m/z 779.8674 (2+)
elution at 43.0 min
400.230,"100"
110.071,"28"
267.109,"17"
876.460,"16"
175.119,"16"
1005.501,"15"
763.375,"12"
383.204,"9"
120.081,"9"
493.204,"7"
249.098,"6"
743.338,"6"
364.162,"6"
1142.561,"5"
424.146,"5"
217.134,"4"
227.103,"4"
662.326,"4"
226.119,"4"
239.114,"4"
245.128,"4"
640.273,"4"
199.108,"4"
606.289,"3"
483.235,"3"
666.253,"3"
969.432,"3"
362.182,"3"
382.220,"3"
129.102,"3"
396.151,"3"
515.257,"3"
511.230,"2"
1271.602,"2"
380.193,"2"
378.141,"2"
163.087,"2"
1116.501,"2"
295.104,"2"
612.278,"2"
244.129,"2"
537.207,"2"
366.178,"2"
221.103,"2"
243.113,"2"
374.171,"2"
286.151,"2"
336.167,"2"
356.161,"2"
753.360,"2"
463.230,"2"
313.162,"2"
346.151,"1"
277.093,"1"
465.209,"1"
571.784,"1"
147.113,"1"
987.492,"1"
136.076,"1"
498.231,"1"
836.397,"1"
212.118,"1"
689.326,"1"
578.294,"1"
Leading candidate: (carb)-FPEHELTFDPQR
Estimated probability: 99%
PTMs: carbamylation on the N-terminus
Molecular formula: C70H99N19O22
Monoisotopic mass: 1557.7212 Da
Precursor mass error: -0.6 ppm
Organism: Homo sapiens
Marked peaks: 110.071: immonium H, 120.081: immonium F, 163.087: a(1), 175.119: y(1), 199.108: internal PE-CO, 226.119: internal PQ, 227.103: internal PE, 239.114: internal EH-CO, 249.098: internal EH-H2O, 267.109: internal EH, 286.151: y(2)-NH3, 346.151: internal PEH-H2O, 362.182: internal HEL-H2O, 364.162: internal PEH, 378.141: internal EHE-H2O, 380.193: internal HEL, 382.220: y(3)-H2O, 383.204: y(3)-NH3, 396.151: internal EHE, 400.230: y(3), 493.204: internal PEHE, 498.231: y(4)-NH3, 515.257: y(4), 571.784: y(9)²⁺, 606.289: internal PEHEL, 662.326: y(5), 763.375: y(6), 876.460: y(7), 987.492: y(8)-H2O, 1005.501: y(8), 1142.561: y(9), 1271.602: y(10)

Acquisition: Sample: Homo sapiens. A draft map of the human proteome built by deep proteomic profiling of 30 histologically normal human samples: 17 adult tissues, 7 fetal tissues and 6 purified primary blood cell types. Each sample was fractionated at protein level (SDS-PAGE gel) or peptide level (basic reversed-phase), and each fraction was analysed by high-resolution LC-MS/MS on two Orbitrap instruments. Conditions of this sample: clinical group: histologically normal; time: adult; material: monocytes; extract: basic reversed-phase peptide fractionation; method: basic reversed-phase fractionation, LTQ Orbitrap Velos; fraction: 02. Enzymatic digestion was performed using trypsin. The fragments were produced by HCD.